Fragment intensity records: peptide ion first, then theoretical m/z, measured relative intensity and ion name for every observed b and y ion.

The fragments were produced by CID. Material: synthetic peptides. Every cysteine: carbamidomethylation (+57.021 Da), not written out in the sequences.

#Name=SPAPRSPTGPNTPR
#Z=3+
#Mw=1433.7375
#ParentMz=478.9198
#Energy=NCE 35
Product m/z,Relative,assignment
175.119,2,y1
185.092,14,b2
187.113,3,y3²⁺
244.135,1,y4²⁺
255.145,1,b5²⁺
256.129,14,b3
272.172,3,y2
292.661,8,y5²⁺
298.661,1,b6²⁺
321.172,8,y6²⁺
371.696,5,y7²⁺
373.219,4,y3
397.711,6,b8²⁺
426.222,8,b9²⁺
487.262,3,y4
509.283,2,b5
531.770,3,b11²⁺
541.789,3,y10²⁺
582.294,6,b12²⁺
584.315,8,y5
590.315,100,y11²⁺
596.315,8,b6
625.834,42,y12²⁺
630.820,2,b13²⁺
641.337,7,y6
674.360,5,y13²⁺
693.368,1,b7
742.384,2,y7
794.416,4,b8
851.437,3,b9
926.469,1,y9
1062.533,1,b11

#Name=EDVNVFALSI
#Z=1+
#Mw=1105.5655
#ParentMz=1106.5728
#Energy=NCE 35
Product m/z,Relative,assignment
332.218,1,y3
344.145,2,b3
403.255,1,y4
458.188,2,b4
550.324,7,y5
557.257,8,b5
649.392,1,y6
704.325,11,b6
763.435,3,y7
775.362,22,b7
862.503,3,y8
888.446,100,b8
975.478,50,b9
977.530,1,y9

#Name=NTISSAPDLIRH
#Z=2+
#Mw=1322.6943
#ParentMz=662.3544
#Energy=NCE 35
Product m/z,Relative,assignment
216.098,5,b2
312.178,11,y2
329.182,8,b3
375.716,1,y6²⁺
411.235,1,y7²⁺
416.214,4,b4
425.262,7,y3
454.751,2,y8²⁺
498.267,7,y9²⁺
503.246,2,b5
538.346,27,y4
554.809,32,y10²⁺
574.283,5,b6
584.820,1,b11²⁺
605.333,6,y11²⁺
653.373,10,y5
671.336,1,b7
750.426,100,y6
786.363,1,b8
821.463,21,y7
899.447,1,b9
908.495,25,y8
995.527,67,y9
1012.531,3,b10
1108.611,10,y10
1168.632,13,b11
1209.659,1,y11

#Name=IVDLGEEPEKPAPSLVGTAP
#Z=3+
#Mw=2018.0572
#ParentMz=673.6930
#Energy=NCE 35
Product m/z,Relative,assignment
213.160,1,b2
288.155,1,y3
328.187,1,b3
345.177,1,y4
441.271,2,b4
444.245,1,y5
498.292,1,b5
519.303,1,y11²⁺
555.787,2,b10²⁺
557.329,1,y6
583.824,1,y12²⁺
604.314,1,b11²⁺
627.335,3,b6
632.351,1,y13²⁺
644.361,2,y7
741.414,1,y8
756.377,2,b7
761.393,1,y15²⁺
788.417,3,b15²⁺
789.904,2,y16²⁺
812.451,1,y9
837.951,9,b16²⁺
846.446,3,y17²⁺
866.462,3,b17²⁺
903.960,4,y18²⁺
909.504,2,y10
916.986,14,b18²⁺
952.504,100,b19²⁺
953.494,31,y19²⁺
982.473,1,b9
1037.599,1,y11
1110.568,1,b10
1166.642,1,y12
1207.620,1,b11
1263.694,1,y13
1278.658,1,b12
1462.742,1,b14
1575.826,1,b15
1578.801,1,y16

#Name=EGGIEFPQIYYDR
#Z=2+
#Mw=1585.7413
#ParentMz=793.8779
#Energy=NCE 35
Product m/z,Relative,assignment
244.093,1,b3
290.146,2,y2
357.177,3,b4
429.211,1,y6²⁺
453.209,10,y3
477.738,2,y7²⁺
486.219,7,b5
551.272,4,y8²⁺
616.273,33,y4
633.288,17,b6
672.335,1,y10²⁺
700.846,2,y11²⁺
729.357,7,y5
730.341,3,b7
857.415,3,y6
858.399,3,b8
954.468,100,y7
971.483,12,b9
1101.536,45,y8
1134.547,6,b10
1230.579,22,y9
1297.610,2,b11
1343.663,1,y10
1400.684,1,y11
1412.637,2,b12
1457.706,1,y12

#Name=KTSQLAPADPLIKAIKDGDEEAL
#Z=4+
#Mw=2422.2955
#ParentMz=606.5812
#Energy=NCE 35
Product m/z,Relative,assignment
203.139,1,y2
223.124,1,b4²⁺
230.150,1,b2
279.666,3,b5²⁺
315.184,18,b6²⁺
317.182,1,b3
332.182,1,y3
363.711,1,b7²⁺
399.229,1,b8²⁺
434.570,1,y12³⁺
445.241,4,b4
455.270,1,b13³⁺
456.743,1,b9²⁺
461.224,1,y4
472.264,1,y13³⁺
495.243,1,y9²⁺
504.615,3,y14³⁺
505.269,2,b10²⁺
516.643,1,b15³⁺
530.761,1,y10²⁺
558.325,14,b5
559.342,5,b16³⁺
561.811,1,b11²⁺
566.637,1,y16³⁺
576.251,1,y5
594.809,1,y11²⁺
597.684,3,b17³⁺
598.988,21,y17³⁺
618.353,1,b12²⁺
622.667,3,y18³⁺
629.362,12,b6
633.273,1,y6
651.351,1,y12²⁺
655.033,1,b19³⁺
660.361,1,y19³⁺
682.401,1,b13²⁺
707.893,1,y13²⁺
717.919,1,b14²⁺
726.414,1,b7
732.058,1,y21³⁺
741.062,12,b21³⁺
748.300,1,y7
756.419,6,y14²⁺
774.461,5,b15²⁺
813.933,3,y15²⁺
838.509,1,b16²⁺
849.451,2,y16²⁺
876.395,1,y8
897.978,100,y17²⁺
912.479,1,b9
924.533,1,b18²⁺
933.496,2,y18²⁺
989.479,1,y9
1009.531,1,b10
1046.568,1,b20²⁺
1054.068,1,y20²⁺
1060.516,1,y10
1097.584,1,y21²⁺
1122.615,1,b11
1146.608,1,b22²⁺
1148.108,1,y22²⁺
1235.699,1,b12
1511.832,1,y14

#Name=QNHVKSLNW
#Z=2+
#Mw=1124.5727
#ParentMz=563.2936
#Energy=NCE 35
Product m/z,Relative,assignment
205.097,26,y1
240.122,2,b4²⁺
243.109,8,b2
304.169,3,b5²⁺
319.140,31,y2
324.179,1,y5²⁺
347.685,1,b6²⁺
373.713,2,y6²⁺
380.168,12,b3
404.227,2,b7²⁺
432.224,13,y3
442.243,68,y7²⁺
461.249,100,b8²⁺
479.236,18,b4
499.264,16,y8²⁺
519.256,19,y4
607.331,5,b5
647.351,62,y5
694.363,1,b6
746.420,30,y6
807.447,12,b7
883.478,32,y7
921.490,12,b8
997.521,1,y8